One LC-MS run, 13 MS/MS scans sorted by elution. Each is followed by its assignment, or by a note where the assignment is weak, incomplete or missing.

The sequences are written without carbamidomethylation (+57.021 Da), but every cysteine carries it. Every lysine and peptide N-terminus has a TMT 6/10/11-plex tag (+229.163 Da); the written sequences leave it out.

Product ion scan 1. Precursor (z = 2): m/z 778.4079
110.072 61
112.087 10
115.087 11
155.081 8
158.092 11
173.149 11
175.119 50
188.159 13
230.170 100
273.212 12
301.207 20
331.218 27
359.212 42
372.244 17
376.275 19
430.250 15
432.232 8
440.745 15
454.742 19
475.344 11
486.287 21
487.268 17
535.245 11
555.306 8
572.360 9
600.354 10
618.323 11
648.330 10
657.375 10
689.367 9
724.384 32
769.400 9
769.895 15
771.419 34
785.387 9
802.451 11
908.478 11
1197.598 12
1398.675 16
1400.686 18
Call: Q[+0.9840]AGLGNHLSGSER
Estimated confidence: 0.99
Explained intensity: 65%; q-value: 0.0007; Organism: Homo sapiens; Order not fixed by the main ion series: S9-E12
Marked peaks:
  175.119 y1
  535.245 y5
  648.330 y6
  785.387 y7
  1197.598 y12
  359.212 b1
  430.250 b2
  487.268 b3
  600.354 b4
  657.375 b5
  771.419 b6
  908.478 b7
  454.742 b7(2+)
  158.092 y1-NH3
  331.218 a1
  572.360 a4
  769.400 parent-H2O(2+)
  769.895 parent-NH3(2+)
  110.072 immonium H
  112.087 immonium R-NH3
  230.170 intact tag

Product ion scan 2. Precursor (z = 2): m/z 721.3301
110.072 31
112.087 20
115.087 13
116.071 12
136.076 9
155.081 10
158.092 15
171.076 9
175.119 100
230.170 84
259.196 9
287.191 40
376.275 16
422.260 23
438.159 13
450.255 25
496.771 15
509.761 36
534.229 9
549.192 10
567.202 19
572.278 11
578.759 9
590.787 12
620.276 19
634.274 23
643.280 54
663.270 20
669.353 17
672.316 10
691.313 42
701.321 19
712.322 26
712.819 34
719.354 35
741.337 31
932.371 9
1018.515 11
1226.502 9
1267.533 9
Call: GYPGDEGGPGER, carrying a sodium ion in place of a proton (+21.982 Da) at an undetermined site
Estimated confidence: 0.40
Marked peaks:
  175.119 y1
  572.278 y6
  701.321 y7
  287.191 b1
  450.255 b2
  741.337 b5
  1267.533 b11
  158.092 y1-NH3
  259.196 a1
  422.260 a2
  712.322 parent-H2O(2+)
  712.819 parent-NH3(2+)
  112.087 immonium R-NH3
  136.076 immonium Y
  230.170 intact tag

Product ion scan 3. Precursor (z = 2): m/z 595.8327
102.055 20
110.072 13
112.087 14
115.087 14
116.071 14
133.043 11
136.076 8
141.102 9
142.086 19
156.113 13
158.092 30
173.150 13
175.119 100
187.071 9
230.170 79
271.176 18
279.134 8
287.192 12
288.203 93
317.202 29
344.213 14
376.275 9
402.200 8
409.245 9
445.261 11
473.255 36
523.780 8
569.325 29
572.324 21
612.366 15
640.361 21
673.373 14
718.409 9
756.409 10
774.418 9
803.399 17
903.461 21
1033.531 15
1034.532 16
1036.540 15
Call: NEVTTEIR
Estimated confidence: 0.99
Explained intensity: 60%; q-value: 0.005; Organism: Homo sapiens; Cleavage: one end was not made by the enzyme; Order not fixed by the main ion series: none
Marked peaks:
  175.119 y1
  288.203 y2
  718.409 y6
  344.213 b1
  473.255 b2
  572.324 b3
  673.373 b4
  774.418 b5
  903.461 b6
  158.092 y1-NH3
  271.176 y2-NH3
  756.409 b5-H2O
  445.261 a2
  102.055 immonium E
  112.087 immonium R-NH3
  230.170 intact tag

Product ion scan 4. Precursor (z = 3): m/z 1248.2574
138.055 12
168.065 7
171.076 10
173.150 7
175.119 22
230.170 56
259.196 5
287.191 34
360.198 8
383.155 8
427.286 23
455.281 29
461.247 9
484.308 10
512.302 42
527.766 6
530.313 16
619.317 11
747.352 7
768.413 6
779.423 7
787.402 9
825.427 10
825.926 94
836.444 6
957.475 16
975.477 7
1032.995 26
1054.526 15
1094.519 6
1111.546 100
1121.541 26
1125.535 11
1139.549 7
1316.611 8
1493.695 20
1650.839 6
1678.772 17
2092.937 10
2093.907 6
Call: GPAGPP[+15.9949]GGP[+15.9949]GDKGDP[+15.9949]GEDGQP[+15.9949]GPDGPP[+15.9949]GPAGTTGQR
Estimated confidence: 0.65
Marked peaks:
  175.119 y1
  360.198 y3
  461.247 y4
  619.317 y6
  787.402 y8
  957.475 y10
  1054.526 y11
  527.766 y11(2+)
  1111.546 y12
  1493.695 y16
  747.352 y16(2+)
  1678.772 y18
  287.191 b1
  455.281 b3
  512.302 b4
  779.423 b7
  836.444 b8
  1121.541 b11
  768.413 b13(2+)
  1650.839 b14
  825.926 b14(2+)
  975.477 b17(2+)
  1032.995 b18(2+)
  1125.535 b20(2+)
  1316.611 b24(2+)
  1094.519 y12-NH3
  259.196 a1
  427.286 a3
  484.308 a4
  171.076 int(P[+15.9949]G)
  383.155 int(P[+15.9949]GPD)
  530.313 int(GDK)
  230.170 intact tag

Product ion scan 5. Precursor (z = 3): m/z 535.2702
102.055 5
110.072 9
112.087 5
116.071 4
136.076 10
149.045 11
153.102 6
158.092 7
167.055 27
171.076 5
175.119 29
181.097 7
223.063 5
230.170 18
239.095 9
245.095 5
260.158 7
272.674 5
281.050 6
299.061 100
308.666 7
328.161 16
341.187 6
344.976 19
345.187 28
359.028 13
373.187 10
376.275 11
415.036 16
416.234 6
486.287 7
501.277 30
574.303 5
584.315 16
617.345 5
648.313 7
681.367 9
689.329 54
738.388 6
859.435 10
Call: GETGDLGPM[+15.9949]GVP[+15.9949]GR
Estimated confidence: 0.70
Marked peaks:
  175.119 y1
  345.187 y3
  501.277 y5
  648.313 y6
  373.187 y7(2+)
  416.234 b2
  574.303 b4
  689.329 b5
  859.435 b7
  158.092 y1-NH3
  328.161 y3-NH3
  584.315 y6-CH4SO
  681.367 y7-CH4SO
  341.187 y7-CH4SO(2+)
  738.388 y8-CH4SO
  102.055 immonium E
  112.087 immonium R-NH3
  230.170 intact tag

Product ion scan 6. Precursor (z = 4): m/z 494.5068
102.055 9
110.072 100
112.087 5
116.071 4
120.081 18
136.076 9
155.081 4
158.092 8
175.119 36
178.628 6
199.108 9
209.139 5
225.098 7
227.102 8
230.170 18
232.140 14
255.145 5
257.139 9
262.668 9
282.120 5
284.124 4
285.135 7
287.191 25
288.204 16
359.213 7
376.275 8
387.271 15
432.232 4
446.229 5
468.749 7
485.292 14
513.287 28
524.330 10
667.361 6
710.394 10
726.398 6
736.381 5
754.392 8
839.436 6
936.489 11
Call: GPEPGSHFPEGEHVIR as its M+1 isotope
Estimated confidence: 0.99
Explained intensity: 87%; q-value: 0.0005; Organism: Homo sapiens; Order not fixed by the main ion series: P2-E3, P4-G5, G11-E12
Marked peaks:
  175.119 y1
  288.204 y2
  387.271 y3
  524.330 y4
  262.668 y4(2+)
  710.394 y6
  839.436 y7
  936.489 y8
  468.749 y8(2+)
  287.191 b1
  513.287 b3
  667.361 b5
  754.392 b6
  446.229 b7(2+)
  158.092 y1-NH3
  736.381 b6-H2O
  485.292 a3
  726.398 a6
  155.081 int(PG)
  199.108 int(PE-CO)
  225.098 int(SH)
  227.102 int(PE)
  257.139 int(HF-CO)
  282.120 int(GSH)
  284.124 int(EPG)
  285.135 int(HF)
  102.055 immonium E
  110.072 immonium H
  112.087 immonium R-NH3
  120.081 immonium F
  230.170 intact tag

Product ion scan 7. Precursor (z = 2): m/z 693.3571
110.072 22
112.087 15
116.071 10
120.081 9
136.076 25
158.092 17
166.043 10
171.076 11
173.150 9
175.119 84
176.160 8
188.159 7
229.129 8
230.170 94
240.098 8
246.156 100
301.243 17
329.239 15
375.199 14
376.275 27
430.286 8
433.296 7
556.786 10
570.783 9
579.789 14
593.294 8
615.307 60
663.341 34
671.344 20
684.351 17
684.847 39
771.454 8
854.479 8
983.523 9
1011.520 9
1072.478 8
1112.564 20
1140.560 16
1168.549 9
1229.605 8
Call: VTLTSEEEAR with a sodium ion in place of a proton (+21.982 Da) (unlocalised)
Estimated confidence: 0.90
Organism: Homo sapiens
Marked peaks:
  175.119 y1
  246.156 y2
  375.199 y3
  329.239 b1
  430.286 b2
  1011.520 b7
  1140.560 b8
  158.092 y1-NH3
  229.129 y2-NH3
  301.243 a1
  983.523 a7
  1112.564 a8
  684.351 parent-H2O(2+)
  684.847 parent-NH3(2+)
  112.087 immonium R-NH3
  230.170 intact tag

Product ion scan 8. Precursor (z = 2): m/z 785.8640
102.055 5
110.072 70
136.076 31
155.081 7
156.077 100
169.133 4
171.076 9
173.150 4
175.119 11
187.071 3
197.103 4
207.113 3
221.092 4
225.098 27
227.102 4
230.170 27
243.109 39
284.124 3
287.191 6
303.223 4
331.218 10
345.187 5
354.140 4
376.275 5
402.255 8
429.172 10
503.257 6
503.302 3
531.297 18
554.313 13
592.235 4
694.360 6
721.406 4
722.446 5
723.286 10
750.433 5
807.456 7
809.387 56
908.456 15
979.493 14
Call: TAEYDVAYGESH
Estimated confidence: 0.99
Explained intensity: 80%; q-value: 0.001; Organism: Homo sapiens; Cleavage: one end was not made by the enzyme; Order not fixed by the main ion series: G9-E10
Marked peaks:
  156.077 y1
  243.109 y2
  429.172 y4
  592.235 y5
  331.218 b1
  402.255 b2
  531.297 b3
  694.360 b4
  809.387 b5
  908.456 b6
  979.493 b7
  225.098 y2-H2O
  354.140 y3-H2O
  303.223 a1
  503.302 a3
  187.071 int(GE)
  221.092 int(YG)
  102.055 immonium E
  110.072 immonium H
  136.076 immonium Y
  230.170 intact tag

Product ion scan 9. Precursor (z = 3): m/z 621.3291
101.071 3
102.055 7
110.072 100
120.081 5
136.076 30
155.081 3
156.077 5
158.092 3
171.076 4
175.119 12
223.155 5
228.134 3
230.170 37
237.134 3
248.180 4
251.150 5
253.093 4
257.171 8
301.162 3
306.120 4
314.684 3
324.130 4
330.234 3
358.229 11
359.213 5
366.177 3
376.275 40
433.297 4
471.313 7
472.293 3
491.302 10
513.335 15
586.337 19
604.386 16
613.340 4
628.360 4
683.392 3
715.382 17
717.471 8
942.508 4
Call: QLN[+0.9840]EINYEDHK
Estimated confidence: 0.90
Alternatives: Q[+0.9840]LNEINYEDHK (prob. 0.05)
Explained intensity: 73%; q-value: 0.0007; Organism: Homo sapiens; Order not fixed by the main ion series: I5-N6, Y7-E8
Marked peaks, assuming the first:
  376.275 y1
  513.335 y2
  257.171 y2(2+)
  628.360 y3
  314.684 y3(2+)
  358.229 b1
  471.313 b2
  586.337 b3
  715.382 b4
  942.508 b6
  330.234 a1
  228.134 int(IN)
  253.093 int(DH)
  101.071 immonium Q
  102.055 immonium E
  110.072 immonium H
  136.076 immonium Y
  230.170 intact tag

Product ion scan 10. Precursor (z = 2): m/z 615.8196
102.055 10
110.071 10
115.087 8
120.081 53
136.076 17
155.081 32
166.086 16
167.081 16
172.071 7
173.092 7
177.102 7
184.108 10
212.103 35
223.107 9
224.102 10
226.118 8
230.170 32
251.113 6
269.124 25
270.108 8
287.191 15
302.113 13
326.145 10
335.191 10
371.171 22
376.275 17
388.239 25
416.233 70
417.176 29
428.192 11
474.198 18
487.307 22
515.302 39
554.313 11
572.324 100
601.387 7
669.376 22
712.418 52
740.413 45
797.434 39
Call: GEVGPAGPNGF
Estimated confidence: 0.99
Explained intensity: 81%; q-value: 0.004; Organism: Homo sapiens; Cleavage: one end was not made by the enzyme; Order not fixed by the main ion series: P8-N9
Marked peaks:
  166.086 y1
  223.107 y2
  287.191 b1
  416.233 b2
  515.302 b3
  572.324 b4
  669.376 b5
  740.413 b6
  797.434 b7
  417.176 y4-NH3
  474.198 y5-NH3
  554.313 b4-H2O
  388.239 a2
  487.307 a3
  712.418 a6
  155.081 int(GP)
  172.071 int(NG)
  184.108 int(PN-CO)
  212.103 int(PN)
  226.118 int(GPA)
  269.124 int(GPN)
  326.145 int(GPNG)
  102.055 immonium E
  120.081 immonium F
  230.170 intact tag

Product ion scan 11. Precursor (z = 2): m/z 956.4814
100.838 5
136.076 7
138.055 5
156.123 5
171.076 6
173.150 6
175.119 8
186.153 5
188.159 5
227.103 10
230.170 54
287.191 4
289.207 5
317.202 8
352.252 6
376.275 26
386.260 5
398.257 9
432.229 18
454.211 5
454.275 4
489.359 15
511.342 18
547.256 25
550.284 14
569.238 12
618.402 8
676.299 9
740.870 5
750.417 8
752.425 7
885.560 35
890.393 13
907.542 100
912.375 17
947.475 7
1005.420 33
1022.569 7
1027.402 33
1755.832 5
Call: no confident match

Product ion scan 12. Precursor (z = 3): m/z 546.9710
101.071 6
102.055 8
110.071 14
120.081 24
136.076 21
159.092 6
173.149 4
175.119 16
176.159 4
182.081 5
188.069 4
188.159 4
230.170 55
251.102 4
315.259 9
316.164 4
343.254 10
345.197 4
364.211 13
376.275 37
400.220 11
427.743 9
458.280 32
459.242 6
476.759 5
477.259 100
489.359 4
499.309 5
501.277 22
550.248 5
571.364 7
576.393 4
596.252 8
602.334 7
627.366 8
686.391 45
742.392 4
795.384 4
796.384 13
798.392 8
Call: IDIDPEETVK, carrying a sodium ion in place of a proton (+21.982 Da) at an undetermined site
Estimated confidence: 0.90
Organism: Homo sapiens
Marked peaks:
  376.275 y1
  576.393 y3
  364.211 y4(2+)
  477.259 y6(2+)
  343.254 b1
  458.280 b2
  571.364 b3
  686.391 b4
  315.259 a1
  102.055 immonium E
  230.170 intact tag

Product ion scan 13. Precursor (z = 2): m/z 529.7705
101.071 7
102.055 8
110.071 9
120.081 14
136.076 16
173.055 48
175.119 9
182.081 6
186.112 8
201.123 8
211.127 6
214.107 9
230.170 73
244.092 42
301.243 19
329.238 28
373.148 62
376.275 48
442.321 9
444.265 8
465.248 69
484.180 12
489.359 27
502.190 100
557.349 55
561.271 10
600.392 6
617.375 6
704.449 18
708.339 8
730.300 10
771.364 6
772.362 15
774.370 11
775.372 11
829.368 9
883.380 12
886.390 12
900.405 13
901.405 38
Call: VIDQFGE + a sodium ion in place of a proton (+21.982 Da) (site open)
Estimated confidence: 0.80
Marked peaks:
  502.190 y4
  730.300 y6
  329.238 b1
  442.321 b2
  557.349 b3
  484.180 y4-H2O
  301.243 a1
  101.071 immonium Q
  120.081 immonium F
  230.170 intact tag

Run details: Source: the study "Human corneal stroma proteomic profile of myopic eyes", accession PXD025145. Material from Homo sapiens was analysed. Sample details: run type: fraction series; material: corneal stroma tissue (surgical lenticule); clinical group: myopia; tmt channels: low myopia (3 pools) and high myopia (3 pools); fraction: fraction 2. The digest was prepared with trypsin. Mass spectrometer Q Exactive, fragmentation HCD.